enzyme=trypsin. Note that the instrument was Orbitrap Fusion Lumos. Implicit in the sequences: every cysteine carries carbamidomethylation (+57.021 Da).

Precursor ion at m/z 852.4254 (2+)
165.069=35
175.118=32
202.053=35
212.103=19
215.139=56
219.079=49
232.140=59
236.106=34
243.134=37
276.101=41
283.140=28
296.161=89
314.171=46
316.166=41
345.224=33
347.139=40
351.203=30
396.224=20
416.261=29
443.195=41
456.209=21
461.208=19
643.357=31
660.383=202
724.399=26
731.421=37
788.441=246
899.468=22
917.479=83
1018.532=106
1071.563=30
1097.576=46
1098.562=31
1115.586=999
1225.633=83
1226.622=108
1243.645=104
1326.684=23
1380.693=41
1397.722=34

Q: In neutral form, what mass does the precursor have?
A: 1702.836 Da, calculated as (m/z − 1.00728) × 2.

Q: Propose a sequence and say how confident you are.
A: {"EIAM[Oxidation]QPTEGAPFAIGR": 0.99}

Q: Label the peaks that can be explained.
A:
* 1115.586 = y11
* 788.441 = y8
* 660.383 = y6
* 1226.622 = y12-NH3
* 1018.532 = y10
* 1243.645 = y12
* 296.161 = b3-H2O
* 1225.633 = y12-H2O
* 917.479 = y9
* 232.140 = y2
* 215.139 = a2
* 219.079 = internal AM[Oxidation]
* 314.171 = b3
* 1097.576 = y11-H2O
* 276.101 = internal M[Oxidation]Q
* 316.166 = internal APF
* 443.195 = b4-H2O
* 347.139 = internal AM[Oxidation]Q
* 731.421 = y7
* 243.134 = b2
* 1397.722 = y14-CH4SO
* 345.224 = y3
* 175.118 = y1
* 1098.562 = y11-NH3
* 643.357 = y6-NH3
* 416.261 = y4
* 1326.684 = y13-CH4SO
* 899.468 = y9-H2O
* 456.209 = internal QPTE
* 461.208 = b4

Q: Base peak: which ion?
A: The m/z 1115.586 peak is y11, meaning the last 11 residues (PTEGAPFAIGR), charge 1+.